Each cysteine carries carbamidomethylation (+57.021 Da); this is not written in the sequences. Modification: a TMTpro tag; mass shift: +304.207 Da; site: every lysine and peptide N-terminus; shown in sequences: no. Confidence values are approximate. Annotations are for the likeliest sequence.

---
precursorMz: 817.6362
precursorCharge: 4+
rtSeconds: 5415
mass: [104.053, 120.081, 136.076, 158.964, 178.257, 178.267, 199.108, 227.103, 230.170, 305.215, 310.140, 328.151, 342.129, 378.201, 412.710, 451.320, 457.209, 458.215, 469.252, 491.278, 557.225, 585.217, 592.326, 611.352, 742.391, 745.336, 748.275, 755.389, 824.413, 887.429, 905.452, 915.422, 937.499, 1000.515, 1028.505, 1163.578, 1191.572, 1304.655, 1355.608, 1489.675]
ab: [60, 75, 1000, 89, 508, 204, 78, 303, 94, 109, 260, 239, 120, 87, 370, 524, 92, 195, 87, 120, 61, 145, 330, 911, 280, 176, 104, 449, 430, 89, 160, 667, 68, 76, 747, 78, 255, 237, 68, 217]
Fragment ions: y(1) +K = 451.320; y(2) +C = 611.352; y(3) +M = 742.391; y(4) +Y = 905.452; y(10) = 1489.675; y(10)²⁺ = 745.336; b(2) +GE = 491.278; b(3) +T = 592.326; b(4) +Y = 755.389; b(5) +C = 915.422; b(6) +L = 1028.505; b(7) +Y = 1191.572; b(8) +L = 1304.655; a(5) = 887.429; a(6) = 1000.515; a(7) = 1163.578; int(PE-CO) = 199.108; int(PE) = 227.103; int(PET-H2O) = 310.140; int(PET) = 328.151; int(PED) = 342.129; int(PEDGGE) = 585.217; immonium M = 104.053; immonium F = 120.081; immonium Y = 136.076; tag ion = 305.215
Leading candidate: GETYCLYLPETFPEDGGEYMCK, 99%
PTMs: only the fixed ones
Formula: C133[13C]14H217N27[15N]4O46S3
Theoretical neutral mass: 3266.5107 Da
Precursor error: +1.5 ppm
Share of listed intensity explained: 76%
Backbone bonds with an ion: 12 of 21
From protein: Nexilin (Nexn, Q7TPW1)
Position in protein: 565-586
Species: Mus musculus
Measured neutral mass: 3266.516 Da
Residues whose order the peaks leave open: G1-E2, P9-F12, P13-E18

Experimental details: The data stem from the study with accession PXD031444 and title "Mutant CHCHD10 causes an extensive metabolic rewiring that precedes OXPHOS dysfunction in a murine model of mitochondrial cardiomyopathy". Species: Mus musculus. Conditions of this sample: material: heart. The peptides come from proteins digested with trypsin. Acquisition: HCD on Orbitrap Fusion Lumos.